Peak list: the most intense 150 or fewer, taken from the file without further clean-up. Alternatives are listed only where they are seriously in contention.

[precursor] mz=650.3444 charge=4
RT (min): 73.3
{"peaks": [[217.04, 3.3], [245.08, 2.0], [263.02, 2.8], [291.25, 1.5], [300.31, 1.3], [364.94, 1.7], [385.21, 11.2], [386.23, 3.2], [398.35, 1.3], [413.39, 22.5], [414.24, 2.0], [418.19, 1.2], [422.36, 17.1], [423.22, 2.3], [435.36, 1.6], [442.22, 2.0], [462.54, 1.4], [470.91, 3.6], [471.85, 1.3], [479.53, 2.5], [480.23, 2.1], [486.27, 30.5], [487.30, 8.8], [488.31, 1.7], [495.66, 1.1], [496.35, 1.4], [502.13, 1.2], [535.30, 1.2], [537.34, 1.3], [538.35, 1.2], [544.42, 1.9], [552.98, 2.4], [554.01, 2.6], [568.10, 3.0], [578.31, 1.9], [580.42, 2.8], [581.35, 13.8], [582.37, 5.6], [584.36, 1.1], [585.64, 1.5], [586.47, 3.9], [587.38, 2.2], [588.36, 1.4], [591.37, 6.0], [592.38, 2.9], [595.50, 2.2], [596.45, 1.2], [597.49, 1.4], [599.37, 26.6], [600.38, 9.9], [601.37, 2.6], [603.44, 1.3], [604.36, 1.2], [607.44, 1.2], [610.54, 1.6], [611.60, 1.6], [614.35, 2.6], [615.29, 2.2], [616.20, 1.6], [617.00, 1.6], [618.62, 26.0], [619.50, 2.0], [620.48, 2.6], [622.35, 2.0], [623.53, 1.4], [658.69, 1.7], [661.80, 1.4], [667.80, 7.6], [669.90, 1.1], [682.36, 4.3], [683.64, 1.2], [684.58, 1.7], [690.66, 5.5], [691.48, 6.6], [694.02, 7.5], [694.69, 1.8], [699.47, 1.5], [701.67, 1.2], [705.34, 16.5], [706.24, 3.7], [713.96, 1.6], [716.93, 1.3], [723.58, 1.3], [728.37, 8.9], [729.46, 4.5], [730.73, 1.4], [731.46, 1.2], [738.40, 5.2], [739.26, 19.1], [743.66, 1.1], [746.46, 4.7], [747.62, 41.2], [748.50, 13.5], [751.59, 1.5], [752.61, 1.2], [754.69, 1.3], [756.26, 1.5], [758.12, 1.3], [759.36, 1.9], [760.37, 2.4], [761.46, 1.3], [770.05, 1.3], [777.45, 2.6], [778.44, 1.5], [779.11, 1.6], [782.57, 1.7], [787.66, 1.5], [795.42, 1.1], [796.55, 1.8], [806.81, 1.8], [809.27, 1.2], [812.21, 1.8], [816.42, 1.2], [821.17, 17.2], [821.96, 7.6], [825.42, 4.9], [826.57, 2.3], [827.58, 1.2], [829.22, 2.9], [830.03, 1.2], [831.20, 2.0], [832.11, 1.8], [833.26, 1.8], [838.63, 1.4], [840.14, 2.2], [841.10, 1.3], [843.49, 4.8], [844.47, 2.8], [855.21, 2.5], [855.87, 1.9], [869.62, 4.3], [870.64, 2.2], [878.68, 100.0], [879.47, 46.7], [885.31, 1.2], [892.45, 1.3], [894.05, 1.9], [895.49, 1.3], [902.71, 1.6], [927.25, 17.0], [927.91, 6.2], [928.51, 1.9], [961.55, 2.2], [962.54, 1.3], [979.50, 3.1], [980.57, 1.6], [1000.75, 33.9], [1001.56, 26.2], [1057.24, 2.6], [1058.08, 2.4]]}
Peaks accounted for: {"878.68": "b15(2+)", "747.62": "b13(2+)", "1000.75": "b17(2+)", "486.27": "y4", "599.37": "y5", "618.62": "b16(3+)", "821.17": "b14(2+)", "422.36": "y7(2+)", "927.25": "b16(2+)", "581.35": "y5-H2O", "385.21": "y3", "600.38": "y5 M+1", "728.37": "y6-H2O", "487.30": "y4 M+1", "825.42": "y7-H2O", "843.49": "y7", "746.46": "y6", "682.36": "b6", "386.23": "y3 M+1", "844.47": "y7 M+1", "777.45": "b7-H2O", "826.57": "y7-H2O M+1", "778.44": "b7-H2O M+1"}
ID: RQSPVNIETSHMIFDPFLTPLR - 0.99
Modified residues: none; Formula: C117H184N32O33S; Calculated mass: 2597.3424 Da; Precursor mass error: +2.3 ppm; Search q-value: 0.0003; Precursor neutral mass: 2597.348 Da; Stretches of unproven order: R1-N6, I7-I13, P20-R22

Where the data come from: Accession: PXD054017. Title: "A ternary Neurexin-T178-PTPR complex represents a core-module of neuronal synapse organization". Species in the dataset: Mus musculus and Rattus norvegicus. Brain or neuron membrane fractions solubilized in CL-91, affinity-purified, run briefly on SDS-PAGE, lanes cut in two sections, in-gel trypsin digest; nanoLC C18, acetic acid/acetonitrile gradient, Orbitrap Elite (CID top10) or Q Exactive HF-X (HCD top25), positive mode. Recorded for this sample: material: brain membrane fraction; treatment: affinity purification with anti-NRX1-3; method: Orbitrap Elite, CID top10. Digested with trypsin. Fragmented by CID. Expect fragment mass errors of up to 0.5 m/z.